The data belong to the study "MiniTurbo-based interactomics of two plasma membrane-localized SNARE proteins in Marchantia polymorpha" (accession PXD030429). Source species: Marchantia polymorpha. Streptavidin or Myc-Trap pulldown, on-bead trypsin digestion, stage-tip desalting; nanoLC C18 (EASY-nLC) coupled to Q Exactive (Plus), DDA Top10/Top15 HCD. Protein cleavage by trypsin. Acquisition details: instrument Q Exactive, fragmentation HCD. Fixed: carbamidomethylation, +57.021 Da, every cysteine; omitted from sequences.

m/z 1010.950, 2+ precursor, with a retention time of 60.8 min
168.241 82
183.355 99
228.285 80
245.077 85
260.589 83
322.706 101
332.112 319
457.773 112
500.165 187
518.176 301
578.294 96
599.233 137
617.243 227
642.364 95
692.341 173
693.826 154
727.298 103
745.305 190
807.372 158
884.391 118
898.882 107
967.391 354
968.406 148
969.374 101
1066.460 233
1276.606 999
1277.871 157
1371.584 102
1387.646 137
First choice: ADSEDVQPLVCDNGSGMVK
Confidence in the match: probable
Modifications: only the fixed ones; Monoisotopic mass: 2019.8878 Da; Intensity explained: 74%; Species: Marchantia polymorpha; Measured neutral mass: 2019.885 Da; Residues whose order the peaks leave open: A1-D5, P8-L9, G14-K19
Peak assignments:
internal ED: 245.077
internal DSE: 332.112
b5-H2O: 500.165
b5: 518.176
y6: 578.294
b6-H2O: 599.233
b6: 617.243
y7: 692.341
y13-H2O 2+: 693.826
b7-H2O: 727.298
b7: 745.305
y8: 807.372
y9: 967.391
y10: 1066.460
y12: 1276.606
y13-NH3: 1387.646